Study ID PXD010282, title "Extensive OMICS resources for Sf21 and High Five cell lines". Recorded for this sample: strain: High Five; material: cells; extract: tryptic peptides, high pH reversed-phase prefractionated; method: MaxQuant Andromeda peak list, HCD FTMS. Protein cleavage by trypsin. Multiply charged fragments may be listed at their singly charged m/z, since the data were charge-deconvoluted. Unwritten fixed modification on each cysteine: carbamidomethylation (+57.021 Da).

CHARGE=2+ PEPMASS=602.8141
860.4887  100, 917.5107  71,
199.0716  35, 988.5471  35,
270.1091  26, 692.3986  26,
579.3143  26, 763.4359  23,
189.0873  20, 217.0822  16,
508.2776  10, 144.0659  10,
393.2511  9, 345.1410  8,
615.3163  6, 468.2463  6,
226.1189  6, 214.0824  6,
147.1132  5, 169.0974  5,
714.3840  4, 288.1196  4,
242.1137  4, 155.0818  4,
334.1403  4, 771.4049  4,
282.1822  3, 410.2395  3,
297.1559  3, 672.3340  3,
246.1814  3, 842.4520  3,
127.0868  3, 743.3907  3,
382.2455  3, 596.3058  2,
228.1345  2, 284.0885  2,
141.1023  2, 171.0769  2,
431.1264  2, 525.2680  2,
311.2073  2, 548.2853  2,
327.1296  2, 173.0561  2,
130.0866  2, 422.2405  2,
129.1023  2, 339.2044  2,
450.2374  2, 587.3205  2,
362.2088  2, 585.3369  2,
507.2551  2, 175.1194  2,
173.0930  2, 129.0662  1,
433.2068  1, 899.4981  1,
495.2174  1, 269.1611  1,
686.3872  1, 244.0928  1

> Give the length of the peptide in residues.
12 residues in total.

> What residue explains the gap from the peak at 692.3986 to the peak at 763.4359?
Peak-to-peak difference 71.0373; matches alanine (A), residue mass 71.0371.

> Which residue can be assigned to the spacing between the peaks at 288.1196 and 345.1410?
The difference is 57.0214, which corresponds to glycine (G), residue mass 57.0215.

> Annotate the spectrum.
* 147.1132 = y1 +K
* 246.1814 = y2 +V
* 393.2511 = y3 +F
* 508.2776 = y4 +D
* 579.3143 = y5 +A
* 692.3986 = y6 +L
* 763.4359 = y7 +A
* 860.4887 = y8 +P
* 917.5107 = y9 +G
* 988.5471 = y10 +A
* 217.0822 = b2 +DT
* 288.1196 = b3 +A
* 345.1410 = b4 +G
* 129.1023 = y1-H2O
* 130.0866 = y1-NH3
* 899.4981 = y9-H2O
* 199.0716 = b2-H2O
* 270.1091 = b3-H2O
* 327.1296 = b4-H2O
* 495.2174 = b6-H2O
* 189.0873 = a2
* 127.0868 = internal GP-CO
* 129.0662 = internal AG
* 141.1023 = internal PA-CO
* 155.0818 = internal GP
* 169.0974 = internal PA
* 173.0930 = internal TA
* 226.1189 = internal AGP
* 282.1822 = internal PAL
* 297.1559 = internal AGPA
* 334.1403 = internal ADF
* 339.2044 = internal GPAL
* 433.2068 = internal ADFV
* 468.2463 = internal PALAD
* 615.3163 = internal PALADF

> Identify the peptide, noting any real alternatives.
DTAGPALADFVK (99%)

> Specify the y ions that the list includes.
y1, y2, y3, y4, y5, y6, y7, y8, y9 and y10.

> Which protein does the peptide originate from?
Gephyrin (LOC113502955, A0A7E5WIB2, Trichoplusia ni), residues 21 to 32.